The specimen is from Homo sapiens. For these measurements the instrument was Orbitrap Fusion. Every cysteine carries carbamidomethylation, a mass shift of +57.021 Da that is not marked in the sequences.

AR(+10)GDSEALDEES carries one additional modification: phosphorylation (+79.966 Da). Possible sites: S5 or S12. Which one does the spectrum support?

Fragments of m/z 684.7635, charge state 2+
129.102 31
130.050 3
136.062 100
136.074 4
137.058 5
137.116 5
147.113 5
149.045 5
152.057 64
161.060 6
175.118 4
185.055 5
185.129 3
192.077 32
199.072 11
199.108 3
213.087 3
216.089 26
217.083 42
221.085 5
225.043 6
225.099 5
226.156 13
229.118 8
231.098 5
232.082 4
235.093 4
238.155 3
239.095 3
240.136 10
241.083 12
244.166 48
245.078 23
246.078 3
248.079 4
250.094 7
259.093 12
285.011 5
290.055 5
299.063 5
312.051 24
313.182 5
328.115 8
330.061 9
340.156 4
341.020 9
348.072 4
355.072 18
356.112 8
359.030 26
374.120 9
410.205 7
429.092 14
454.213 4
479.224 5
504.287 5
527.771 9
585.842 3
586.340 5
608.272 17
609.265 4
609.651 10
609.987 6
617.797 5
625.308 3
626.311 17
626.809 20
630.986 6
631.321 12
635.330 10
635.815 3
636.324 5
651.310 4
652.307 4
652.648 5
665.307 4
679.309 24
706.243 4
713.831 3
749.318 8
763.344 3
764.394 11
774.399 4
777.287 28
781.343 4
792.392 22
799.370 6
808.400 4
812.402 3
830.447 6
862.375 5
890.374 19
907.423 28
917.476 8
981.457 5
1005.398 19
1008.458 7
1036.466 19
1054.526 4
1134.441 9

Evidence: b7 at 777.287, b8 at 890.374 and b9 at 1005.398. Fits S5. Does not fit S12. The modification is located at S5, i.e. AR(+10)GDS(ph)EALDEES.

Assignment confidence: 0.99
Ions assigned:
ion	m/z
y2-H2O	217.083
y2	235.093
b2	238.155
b7-H3PO4++	340.156
int DEE-H2O	356.112
int DEE	374.120
b4	410.205
b9-H3PO4++	454.213
b5-H3PO4	479.224
b6-H3PO4	608.272
b6-H3PO4 M+1	609.265
b7-H3PO4	679.309
b6	706.243
b7	777.287
b8-H3PO4	792.392
a8	862.375
b8	890.374
b9-H3PO4	907.423
b9	1005.398
b10-H3PO4	1036.466
b10	1134.441